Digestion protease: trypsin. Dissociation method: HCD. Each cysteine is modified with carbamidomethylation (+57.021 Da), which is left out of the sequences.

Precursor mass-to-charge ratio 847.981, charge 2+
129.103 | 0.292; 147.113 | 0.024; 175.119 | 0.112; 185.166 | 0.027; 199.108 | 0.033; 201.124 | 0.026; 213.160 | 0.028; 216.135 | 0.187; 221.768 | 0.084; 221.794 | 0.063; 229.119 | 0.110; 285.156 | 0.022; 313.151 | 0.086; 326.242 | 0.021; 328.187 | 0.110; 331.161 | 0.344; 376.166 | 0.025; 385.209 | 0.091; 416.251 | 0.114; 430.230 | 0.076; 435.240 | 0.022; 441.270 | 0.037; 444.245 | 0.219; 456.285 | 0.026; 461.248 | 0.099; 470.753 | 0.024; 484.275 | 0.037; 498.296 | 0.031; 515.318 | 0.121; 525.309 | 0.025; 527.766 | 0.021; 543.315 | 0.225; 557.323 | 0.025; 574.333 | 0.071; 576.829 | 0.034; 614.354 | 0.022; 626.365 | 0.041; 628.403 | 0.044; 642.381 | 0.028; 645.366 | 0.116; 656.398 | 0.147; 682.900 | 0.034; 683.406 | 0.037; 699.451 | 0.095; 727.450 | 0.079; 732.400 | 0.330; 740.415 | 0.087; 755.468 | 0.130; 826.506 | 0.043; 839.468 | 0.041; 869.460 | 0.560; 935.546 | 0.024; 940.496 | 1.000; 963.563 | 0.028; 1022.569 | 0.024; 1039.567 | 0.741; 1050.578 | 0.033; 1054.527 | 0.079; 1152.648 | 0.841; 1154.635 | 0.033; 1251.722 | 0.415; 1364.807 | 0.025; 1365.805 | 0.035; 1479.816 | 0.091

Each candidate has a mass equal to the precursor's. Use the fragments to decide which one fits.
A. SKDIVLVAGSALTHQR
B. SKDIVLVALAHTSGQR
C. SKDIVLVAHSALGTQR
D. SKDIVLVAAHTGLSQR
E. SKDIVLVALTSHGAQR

C
Matched b and y ions per candidate: 21 for A, 21 for B, 26 for C, 21 for D and 21 for E.

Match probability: 99%
Ion assignments: 940.496 = y9 | 1152.648 = y11 | 1039.567 = y10 | 869.460 = y8 | 1251.722 = y12 | 331.161 = b3 | 732.400 = y7 | 543.315 = b5 | 444.245 = b4 | 216.135 = b2 | 656.398 = b6 | 755.468 = b7 | 515.318 = a5 | 645.366 = y6 | 416.251 = a4 | 175.119 = y1 | 229.119 = DI internal | 328.187 = DIV internal | 461.248 = y4 | 1479.816 = y14 | 740.415 = y14 2+ | 313.151 = b3-H2O | 574.333 = y5 | 628.403 = a6 | 826.506 = b8 | 839.468 = parent-NH3 2+ | 626.365 = y12 2+ | 683.406 = y13 2+ isotope | 441.270 = DIVL internal | 1365.805 = y13 isotope | 576.829 = y11 2+ | 682.900 = y13 2+ | 199.108 = b2-NH3 | 213.160 = IV internal | 963.563 = b9 | 185.166 = IV-CO internal | 456.285 = KDIV internal | 201.124 = DI-CO internal | 525.309 = b5-H2O | 1364.807 = y13 | 470.753 = y9 2+ | 435.240 = y8 2+ | 326.242 = IVL internal